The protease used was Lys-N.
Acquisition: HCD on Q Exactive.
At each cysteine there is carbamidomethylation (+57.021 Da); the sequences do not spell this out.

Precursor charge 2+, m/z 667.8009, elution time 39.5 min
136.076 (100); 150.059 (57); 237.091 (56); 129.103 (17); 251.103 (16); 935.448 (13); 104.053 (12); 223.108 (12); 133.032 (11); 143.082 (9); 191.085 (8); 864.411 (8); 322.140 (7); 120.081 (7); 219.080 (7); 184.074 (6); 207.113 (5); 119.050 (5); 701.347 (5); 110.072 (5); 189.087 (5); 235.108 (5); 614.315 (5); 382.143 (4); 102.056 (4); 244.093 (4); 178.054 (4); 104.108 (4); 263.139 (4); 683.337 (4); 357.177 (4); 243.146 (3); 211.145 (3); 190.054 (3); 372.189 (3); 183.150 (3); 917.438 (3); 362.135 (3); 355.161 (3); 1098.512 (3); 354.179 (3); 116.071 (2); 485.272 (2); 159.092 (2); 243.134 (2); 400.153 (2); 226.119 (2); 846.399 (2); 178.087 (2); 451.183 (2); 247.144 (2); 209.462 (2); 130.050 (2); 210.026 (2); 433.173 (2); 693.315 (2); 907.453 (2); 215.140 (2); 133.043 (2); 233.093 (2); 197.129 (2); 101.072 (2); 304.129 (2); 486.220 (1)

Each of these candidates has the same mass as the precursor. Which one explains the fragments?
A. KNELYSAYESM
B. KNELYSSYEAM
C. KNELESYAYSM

C, i.e. KNELESYAYSM. b and y ions matched in the spectrum: 6 for A, 4 for B and 11 for C.

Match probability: 99%
Interpreted peaks: [(102.056, "E immonium"), (104.053, "M immonium"), (136.076, "Y immonium"), (150.059, "y1"), (207.113, "YA-CO internal"), (215.140, "EL-CO internal"), (219.080, "y2-H2O"), (223.108, "SY-CO internal"), (226.119, "b2-NH3"), (233.093, "SY-H2O internal"), (235.108, "YA internal"), (237.091, "y2"), (243.134, "EL internal"), (243.146, "b2"), (244.093, "NE internal"), (251.103, "SY internal"), (304.129, "SYA-H2O internal"), (322.140, "SYA internal"), (354.179, "b3-H2O"), (355.161, "b3-NH3"), (357.177, "NEL internal"), (372.189, "b3"), (382.143, "y3-H2O"), (400.153, "y3"), (451.183, "ESYA internal"), (485.272, "b4"), (486.220, "NELE internal"), (614.315, "b5"), (683.337, "b6-H2O"), (701.347, "b6"), (846.399, "b7-H2O"), (864.411, "b7"), (907.453, "a8"), (917.438, "b8-H2O"), (935.448, "b8"), (1098.512, "b9")]